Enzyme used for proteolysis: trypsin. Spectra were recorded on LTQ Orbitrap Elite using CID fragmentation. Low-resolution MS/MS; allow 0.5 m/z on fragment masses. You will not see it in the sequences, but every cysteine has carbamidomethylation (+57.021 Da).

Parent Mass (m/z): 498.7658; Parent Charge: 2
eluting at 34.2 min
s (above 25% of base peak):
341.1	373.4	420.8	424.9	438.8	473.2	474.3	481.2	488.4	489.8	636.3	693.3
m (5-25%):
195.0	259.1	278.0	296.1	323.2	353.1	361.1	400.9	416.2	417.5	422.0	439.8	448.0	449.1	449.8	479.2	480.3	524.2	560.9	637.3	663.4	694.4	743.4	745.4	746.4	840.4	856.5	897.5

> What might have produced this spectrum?
VGFGYGK[Acetyl]AR
Confidence: 99%

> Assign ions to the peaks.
[(361.1, "b4"), (416.2, "y3"), (420.8, "y7^2"), (473.2, "y4"), (474.3, "y4 iso1"), (489.8, "parent-18^2"), (524.2, "b5"), (636.3, "y5"), (637.3, "y5 iso1"), (693.3, "y6"), (694.4, "y6 iso1"), (840.4, "y7"), (897.5, "y8")]

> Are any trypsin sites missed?
None present.